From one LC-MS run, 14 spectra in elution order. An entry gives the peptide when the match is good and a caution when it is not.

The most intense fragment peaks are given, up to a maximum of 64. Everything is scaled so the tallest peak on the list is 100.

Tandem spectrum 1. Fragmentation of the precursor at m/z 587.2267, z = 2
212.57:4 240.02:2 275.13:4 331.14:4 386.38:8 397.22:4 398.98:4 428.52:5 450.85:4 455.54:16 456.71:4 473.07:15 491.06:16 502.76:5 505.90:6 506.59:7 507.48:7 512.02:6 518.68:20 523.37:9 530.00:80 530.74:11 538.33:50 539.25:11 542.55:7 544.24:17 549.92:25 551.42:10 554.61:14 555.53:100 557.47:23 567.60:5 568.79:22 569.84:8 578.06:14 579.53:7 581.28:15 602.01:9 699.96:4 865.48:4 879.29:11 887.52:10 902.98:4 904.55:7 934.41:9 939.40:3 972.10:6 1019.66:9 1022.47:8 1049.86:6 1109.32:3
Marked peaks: nothing assigned
Suggested sequence: no peptide assigned

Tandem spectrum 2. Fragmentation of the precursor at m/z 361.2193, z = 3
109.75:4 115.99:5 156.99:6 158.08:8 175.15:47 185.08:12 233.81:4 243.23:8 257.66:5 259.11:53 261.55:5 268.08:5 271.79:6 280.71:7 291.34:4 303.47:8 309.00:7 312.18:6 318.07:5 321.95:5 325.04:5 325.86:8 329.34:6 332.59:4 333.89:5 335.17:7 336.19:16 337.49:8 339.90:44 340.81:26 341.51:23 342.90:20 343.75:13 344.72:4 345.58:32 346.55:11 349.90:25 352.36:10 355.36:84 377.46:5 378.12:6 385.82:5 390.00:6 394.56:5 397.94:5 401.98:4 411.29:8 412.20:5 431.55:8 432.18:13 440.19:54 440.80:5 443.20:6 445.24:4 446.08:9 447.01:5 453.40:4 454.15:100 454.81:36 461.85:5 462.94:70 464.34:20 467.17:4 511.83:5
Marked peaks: 175.15 = y1 +R, 312.18 = y2 +H, 411.29 = y3 +V, 329.34 = b1 +[TMT6plex]-V, 336.19 = b4 2+ +RGE, 454.15 = b6 2+ +VH, 158.08 = y1-NH3, 355.36 = precursor-H2O 3+
Suggested sequence: [TMT6plex]-VRGEVHR
Confidence: 55%
Close rivals: anything else (45%)

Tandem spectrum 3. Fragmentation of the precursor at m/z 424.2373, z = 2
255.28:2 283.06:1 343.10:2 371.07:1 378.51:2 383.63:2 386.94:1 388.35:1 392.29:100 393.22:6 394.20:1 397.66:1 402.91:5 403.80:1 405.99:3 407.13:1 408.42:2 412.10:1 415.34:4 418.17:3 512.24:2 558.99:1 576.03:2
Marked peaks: nothing assigned
Suggested sequence: unknown

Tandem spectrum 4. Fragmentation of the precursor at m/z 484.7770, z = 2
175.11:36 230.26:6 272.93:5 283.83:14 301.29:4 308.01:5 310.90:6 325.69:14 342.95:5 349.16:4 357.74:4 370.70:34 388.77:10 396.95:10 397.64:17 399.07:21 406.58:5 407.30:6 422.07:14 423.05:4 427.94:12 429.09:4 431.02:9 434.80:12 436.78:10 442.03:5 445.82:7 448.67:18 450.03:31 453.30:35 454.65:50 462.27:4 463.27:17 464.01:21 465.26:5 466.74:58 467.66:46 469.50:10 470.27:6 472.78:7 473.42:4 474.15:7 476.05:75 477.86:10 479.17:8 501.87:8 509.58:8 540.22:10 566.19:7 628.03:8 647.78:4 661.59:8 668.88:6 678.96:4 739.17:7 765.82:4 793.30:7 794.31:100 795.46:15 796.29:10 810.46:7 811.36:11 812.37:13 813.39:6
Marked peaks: 175.11 = y1 +R, 794.31 = b6, 450.03 = b3-NH3, 476.05 = precursor-H2O 2+
Suggested sequence: [Acetyl]-MHRLITR
Confidence: 30%
Close rivals: anything else (70%)

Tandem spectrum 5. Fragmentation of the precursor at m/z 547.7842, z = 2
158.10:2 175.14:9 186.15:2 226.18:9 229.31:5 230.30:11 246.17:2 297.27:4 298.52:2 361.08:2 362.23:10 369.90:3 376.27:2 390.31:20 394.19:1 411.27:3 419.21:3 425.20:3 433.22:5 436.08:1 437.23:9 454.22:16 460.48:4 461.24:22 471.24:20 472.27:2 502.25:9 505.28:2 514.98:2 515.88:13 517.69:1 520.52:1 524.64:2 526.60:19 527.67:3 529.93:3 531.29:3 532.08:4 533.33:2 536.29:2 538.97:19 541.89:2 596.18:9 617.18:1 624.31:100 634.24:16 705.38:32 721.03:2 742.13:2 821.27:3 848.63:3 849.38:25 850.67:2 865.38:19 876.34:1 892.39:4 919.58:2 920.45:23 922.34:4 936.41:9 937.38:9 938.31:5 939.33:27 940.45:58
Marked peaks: nothing assigned
Suggested sequence: none found

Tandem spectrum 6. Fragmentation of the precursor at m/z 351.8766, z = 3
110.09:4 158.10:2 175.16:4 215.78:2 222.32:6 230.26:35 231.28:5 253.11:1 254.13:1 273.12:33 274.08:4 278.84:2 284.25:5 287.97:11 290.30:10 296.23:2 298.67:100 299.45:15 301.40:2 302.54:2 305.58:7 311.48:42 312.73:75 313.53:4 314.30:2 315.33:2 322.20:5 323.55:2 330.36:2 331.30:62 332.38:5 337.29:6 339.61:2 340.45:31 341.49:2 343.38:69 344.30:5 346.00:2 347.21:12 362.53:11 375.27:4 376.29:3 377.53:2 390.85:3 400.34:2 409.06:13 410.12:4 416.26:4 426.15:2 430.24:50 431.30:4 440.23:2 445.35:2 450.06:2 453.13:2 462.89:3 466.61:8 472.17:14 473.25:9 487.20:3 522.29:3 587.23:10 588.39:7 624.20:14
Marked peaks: 175.16 = y1 +R, 331.30 = y3 +GV, 430.24 = y4 +V, 215.78 = y4 2+, 284.25 = y5 2+ +H, 487.20 = b2 +[TMT6plex]-AW, 624.20 = b3 +H, 312.73 = b3 2+, 362.53 = b4 2+ +V, 390.85 = b5 2+ +G, 440.23 = b6 2+ +V, 273.12 = a1, 110.09 = H immonium, 431.30 = y4 13C
Suggested sequence: [TMT6plex]-AWHVGVR
Confidence: 85%
Close rivals: anything else (15%)
Elemental formula: C46[13C]4H77N14[15N]O10 | Matched intensity: 36% | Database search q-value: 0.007

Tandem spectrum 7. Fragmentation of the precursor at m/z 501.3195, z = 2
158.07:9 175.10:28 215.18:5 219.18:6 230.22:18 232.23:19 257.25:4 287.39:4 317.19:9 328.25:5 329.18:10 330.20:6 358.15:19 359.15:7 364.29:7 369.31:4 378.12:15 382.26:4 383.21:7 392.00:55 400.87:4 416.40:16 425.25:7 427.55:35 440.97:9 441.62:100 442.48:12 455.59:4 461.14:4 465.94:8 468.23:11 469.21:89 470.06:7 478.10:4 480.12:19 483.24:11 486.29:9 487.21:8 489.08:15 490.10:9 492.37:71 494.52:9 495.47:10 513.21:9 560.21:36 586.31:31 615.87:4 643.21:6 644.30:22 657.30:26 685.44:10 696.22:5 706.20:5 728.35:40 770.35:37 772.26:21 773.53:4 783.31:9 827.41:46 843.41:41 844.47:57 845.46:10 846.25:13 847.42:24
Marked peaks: 175.10 = y1 +R, 586.31 = y6, 685.44 = y7 +V, 317.19 = b1 +[TMT6plex]-S, 487.21 = b3 +VA, 657.30 = b5 +VA, 728.35 = b6 +A, 827.41 = b7 +V, 158.07 = y1-NH3, 469.21 = b3-H2O, 492.37 = precursor-H2O 2+, 470.06 = b3-H2O 13C
Suggested sequence: [TMT6plex]-SVAVAAVR
Confidence: 90%
Elemental formula: C41[13C]4H81N12[15N]O12 | Matched intensity: 32% | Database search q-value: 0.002

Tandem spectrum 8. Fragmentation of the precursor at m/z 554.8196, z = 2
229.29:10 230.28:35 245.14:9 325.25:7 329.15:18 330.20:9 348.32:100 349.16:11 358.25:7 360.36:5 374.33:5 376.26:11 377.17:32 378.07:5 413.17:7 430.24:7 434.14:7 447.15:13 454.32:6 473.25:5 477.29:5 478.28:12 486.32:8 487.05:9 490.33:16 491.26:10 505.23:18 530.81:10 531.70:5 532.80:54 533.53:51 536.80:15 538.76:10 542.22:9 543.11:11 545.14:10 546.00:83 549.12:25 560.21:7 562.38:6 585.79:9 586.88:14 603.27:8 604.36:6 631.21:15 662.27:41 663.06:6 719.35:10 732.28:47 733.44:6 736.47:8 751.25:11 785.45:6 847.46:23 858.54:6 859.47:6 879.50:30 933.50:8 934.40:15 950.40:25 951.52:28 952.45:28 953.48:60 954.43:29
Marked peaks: 732.28 = y6, 505.23 = b2 +[TMT6plex]-FQ, 934.40 = b6, 473.25 = y4-H2O, 477.29 = a2, 377.17 = y3 or b1, 546.00 = precursor-H2O 2+, 733.44 = y6 13C
Suggested sequence: [TMT6plex]-FQINTTR
Confidence: 65%
Close rivals: anything else (35%)

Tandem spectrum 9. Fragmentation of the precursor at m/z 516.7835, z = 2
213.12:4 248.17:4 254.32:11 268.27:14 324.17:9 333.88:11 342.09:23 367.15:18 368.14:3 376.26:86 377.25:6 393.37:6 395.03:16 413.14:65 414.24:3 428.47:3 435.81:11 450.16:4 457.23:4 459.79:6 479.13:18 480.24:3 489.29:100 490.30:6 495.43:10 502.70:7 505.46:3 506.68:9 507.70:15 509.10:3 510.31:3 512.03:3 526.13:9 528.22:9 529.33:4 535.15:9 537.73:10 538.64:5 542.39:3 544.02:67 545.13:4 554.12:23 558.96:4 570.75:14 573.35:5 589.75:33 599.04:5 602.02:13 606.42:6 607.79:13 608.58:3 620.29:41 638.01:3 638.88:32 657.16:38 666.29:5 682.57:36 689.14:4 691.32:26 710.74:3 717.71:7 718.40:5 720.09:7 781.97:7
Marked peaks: nothing assigned
Suggested sequence: no peptide assigned

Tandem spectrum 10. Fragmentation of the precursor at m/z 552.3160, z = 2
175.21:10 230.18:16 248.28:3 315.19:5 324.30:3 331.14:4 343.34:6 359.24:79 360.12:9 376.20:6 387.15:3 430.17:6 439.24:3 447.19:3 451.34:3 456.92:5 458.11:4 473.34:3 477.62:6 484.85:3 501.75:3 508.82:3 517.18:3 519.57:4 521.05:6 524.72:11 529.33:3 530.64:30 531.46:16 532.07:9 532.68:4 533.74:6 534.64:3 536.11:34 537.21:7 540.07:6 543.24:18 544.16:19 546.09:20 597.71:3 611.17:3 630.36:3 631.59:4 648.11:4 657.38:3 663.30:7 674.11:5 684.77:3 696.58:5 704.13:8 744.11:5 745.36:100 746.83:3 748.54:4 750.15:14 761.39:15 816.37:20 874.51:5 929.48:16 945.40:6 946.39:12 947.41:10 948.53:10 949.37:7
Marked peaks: 175.21 = y1 +R, 359.24 = y3 +AL, 745.36 = y7, 430.17 = b2 +[TMT6plex]-EA, 517.18 = b3 +S, 630.36 = b4 +L, 816.37 = b6 +DA, 929.48 = b7 +L, 657.38 = y6-NH3, 331.14 = a1, 543.24 = precursor-H2O 2+, 360.12 = y3 13C
Suggested sequence: [TMT6plex]-EASLDALR
Confidence: 75%
Close rivals: anything else (25%)

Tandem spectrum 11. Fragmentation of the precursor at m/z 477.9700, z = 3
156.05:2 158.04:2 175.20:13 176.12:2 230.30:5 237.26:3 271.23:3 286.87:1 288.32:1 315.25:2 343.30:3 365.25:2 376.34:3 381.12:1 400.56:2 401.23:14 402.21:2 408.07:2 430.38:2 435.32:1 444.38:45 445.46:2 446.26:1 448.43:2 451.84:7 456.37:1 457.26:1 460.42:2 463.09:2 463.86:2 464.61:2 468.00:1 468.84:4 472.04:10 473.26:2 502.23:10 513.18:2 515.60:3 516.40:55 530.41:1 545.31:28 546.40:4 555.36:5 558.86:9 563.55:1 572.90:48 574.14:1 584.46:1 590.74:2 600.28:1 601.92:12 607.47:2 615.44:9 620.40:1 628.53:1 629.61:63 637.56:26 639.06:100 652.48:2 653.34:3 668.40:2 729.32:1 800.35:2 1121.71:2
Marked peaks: 175.20 = y1 +R, 401.23 = y3 +IL, 444.38 = y5 2+ +K[TMT6plex]E, 502.23 = y6 2+ +D, 343.30 = b1 +[TMT6plex]-L, 451.84 = b4 2+ +SDK[TMT6plex], 516.40 = b5 2+ +E, 572.90 = b6 2+ +I, 629.61 = b7 2+ +L, 158.04 = y1-NH3, 271.23 = y2-NH3, 545.31 = b3 or y7 2+, 472.04 = precursor-H2O 3+
Suggested sequence: [TMT6plex]-LSDK[TMT6plex]EILR
Confidence: 95%
Elemental formula: C58[13C]8H116N14[15N]2O18 | Matched intensity: 55% | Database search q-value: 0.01

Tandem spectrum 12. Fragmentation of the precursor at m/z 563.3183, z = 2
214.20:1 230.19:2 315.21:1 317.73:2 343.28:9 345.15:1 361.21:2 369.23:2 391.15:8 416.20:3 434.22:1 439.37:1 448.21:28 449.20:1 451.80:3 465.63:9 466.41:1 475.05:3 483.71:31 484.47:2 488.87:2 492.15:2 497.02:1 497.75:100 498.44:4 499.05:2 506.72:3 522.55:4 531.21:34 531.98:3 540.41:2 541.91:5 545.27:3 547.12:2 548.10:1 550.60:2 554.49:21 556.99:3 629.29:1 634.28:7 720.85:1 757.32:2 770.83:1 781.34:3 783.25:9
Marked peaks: 345.15 = y3 +AVR, 492.15 = y4 +M[Oxidation], 783.25 = y6 +YQ, 343.28 = b1 +[TMT6plex]-L, 634.28 = b3 +YQ, 781.34 = b4 +M[Oxidation], 554.49 = precursor-H2O 2+
Suggested sequence: [TMT6plex]-LYQM[Oxidation]AVR
Confidence: 55%
Close rivals: anything else (45%)

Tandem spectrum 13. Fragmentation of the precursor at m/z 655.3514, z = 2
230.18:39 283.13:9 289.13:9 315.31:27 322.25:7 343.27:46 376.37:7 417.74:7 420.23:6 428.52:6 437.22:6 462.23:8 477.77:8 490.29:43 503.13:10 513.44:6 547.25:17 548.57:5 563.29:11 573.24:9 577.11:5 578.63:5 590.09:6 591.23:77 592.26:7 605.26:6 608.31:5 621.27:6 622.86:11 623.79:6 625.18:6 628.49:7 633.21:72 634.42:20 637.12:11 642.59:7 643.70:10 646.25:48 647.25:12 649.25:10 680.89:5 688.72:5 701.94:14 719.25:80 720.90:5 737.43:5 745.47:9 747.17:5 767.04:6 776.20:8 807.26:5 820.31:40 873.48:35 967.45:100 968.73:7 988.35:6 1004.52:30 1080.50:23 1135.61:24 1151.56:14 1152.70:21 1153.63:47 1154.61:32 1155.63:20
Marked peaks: 437.22 = y3 +MMR, 283.13 = y4 2+ +Q, 719.25 = y6 +PG, 820.31 = y7 +T, 967.45 = y8 +F, 343.27 = b1 +[TMT6plex]-L, 490.29 = b2 +F, 591.23 = b3 +T, 745.47 = b5 +PG, 873.48 = b6 +Q, 1004.52 = b7 +M, 1135.61 = b8 +M, 289.13 = y2-NH3, 420.23 = y3-NH3, 547.25 = y4-H2O, 605.26 = y5-NH3, 573.24 = b3-H2O, 315.31 = a1, 462.23 = a2, 563.29 = a3, 646.25 = precursor-H2O 2+, 592.26 = b3 13C
Suggested sequence: [TMT6plex]-LFTPGQMMR
Confidence: 98%
Elemental formula: C55[13C]4H97N14[15N]O14S2 | Matched intensity: 55% | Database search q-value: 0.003

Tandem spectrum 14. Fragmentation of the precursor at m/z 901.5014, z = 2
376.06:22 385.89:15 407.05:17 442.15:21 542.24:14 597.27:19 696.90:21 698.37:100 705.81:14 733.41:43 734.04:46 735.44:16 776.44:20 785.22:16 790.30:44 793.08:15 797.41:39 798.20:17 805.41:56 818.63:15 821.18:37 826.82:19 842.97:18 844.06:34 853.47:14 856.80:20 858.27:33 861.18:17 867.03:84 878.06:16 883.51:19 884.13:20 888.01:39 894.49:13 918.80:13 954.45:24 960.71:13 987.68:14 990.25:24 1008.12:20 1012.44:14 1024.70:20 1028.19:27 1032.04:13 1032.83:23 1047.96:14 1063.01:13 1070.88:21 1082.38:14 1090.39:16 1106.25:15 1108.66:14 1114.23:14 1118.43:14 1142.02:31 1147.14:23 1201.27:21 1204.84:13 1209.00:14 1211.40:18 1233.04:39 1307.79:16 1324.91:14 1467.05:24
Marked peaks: 790.30 = y8, 1032.83 = y10 +LE, 883.51 = b7, 1324.91 = b11, 1467.05 = b13 +AA
Suggested sequence: [TMT6plex]-VAAIGELEAQLAALGM[Oxidation]
Confidence: 60%
Close rivals: anything else (40%)

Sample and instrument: Sample from Paratrimastix pyriformis. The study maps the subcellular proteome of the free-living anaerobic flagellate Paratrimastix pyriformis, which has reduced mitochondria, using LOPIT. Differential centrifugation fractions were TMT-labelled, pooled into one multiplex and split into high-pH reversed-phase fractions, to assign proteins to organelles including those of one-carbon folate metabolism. Proteolytic enzyme: trypsin. The fragmentation method was CID, and the measurements were made on Orbitrap Fusion. Expect fragment mass errors of up to 0.5 m/z.